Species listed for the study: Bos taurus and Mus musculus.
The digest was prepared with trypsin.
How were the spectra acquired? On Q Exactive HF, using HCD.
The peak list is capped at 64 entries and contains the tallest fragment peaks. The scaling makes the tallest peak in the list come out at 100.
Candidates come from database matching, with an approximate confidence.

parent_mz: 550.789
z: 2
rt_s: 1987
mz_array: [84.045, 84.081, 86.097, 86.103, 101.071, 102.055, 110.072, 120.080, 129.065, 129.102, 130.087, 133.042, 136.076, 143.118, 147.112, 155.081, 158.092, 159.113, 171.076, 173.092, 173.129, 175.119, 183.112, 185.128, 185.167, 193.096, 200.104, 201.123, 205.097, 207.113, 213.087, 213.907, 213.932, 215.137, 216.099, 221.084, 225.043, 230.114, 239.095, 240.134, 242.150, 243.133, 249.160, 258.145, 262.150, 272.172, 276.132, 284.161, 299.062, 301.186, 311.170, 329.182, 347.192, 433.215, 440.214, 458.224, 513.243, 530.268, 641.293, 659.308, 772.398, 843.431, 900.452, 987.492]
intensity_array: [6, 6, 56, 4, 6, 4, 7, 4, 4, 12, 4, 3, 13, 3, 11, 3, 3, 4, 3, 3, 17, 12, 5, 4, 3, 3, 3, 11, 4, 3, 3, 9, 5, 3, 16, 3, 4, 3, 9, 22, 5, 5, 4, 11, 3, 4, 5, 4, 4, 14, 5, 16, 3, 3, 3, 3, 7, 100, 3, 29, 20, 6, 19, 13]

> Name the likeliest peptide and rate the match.
LSGALEPGNSR
Confidence in the match: 99%
Alternatives: n/a

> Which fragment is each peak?
530.268 [y5]; 86.097 [immonium L/I]; 659.308 [y6]; 240.134 [b3-H2O]; 772.398 [y7]; 900.452 [y9]; 173.129 [a2]; 216.099 [SGA internal]; 329.182 [b4]; 301.186 [a4]; 987.492 [y10]; 175.119 [y1]; 258.145 [b3]; 201.123 [b2]; 513.243 [y5-NH3]; 101.071 [GA-CO internal]; 84.045 [immonium E-H2O]; 843.431 [y8]; 243.133 [LE internal]; 311.170 [b4-H2O]; 242.150 [GAL internal]; 183.112 [b2-H2O]; 185.128 [AL internal]; 129.065 [GA internal]; 102.055 [immonium E]; 262.150 [y2]; 433.215 [y4]; 155.081 [PG internal]; 158.092 [y1-NH3]; 215.137 [LE-CO internal]

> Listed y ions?
y1, y2, y4, y5, y6, y7, y8, y9 and y10.

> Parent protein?
ATP-sensitive inward rectifier potassium channel 14 (Kcnj14, Q8JZN3, Mus musculus), residues 10 to 20.

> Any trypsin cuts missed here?
No missed sites.

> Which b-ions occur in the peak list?
b2, b3 and b4.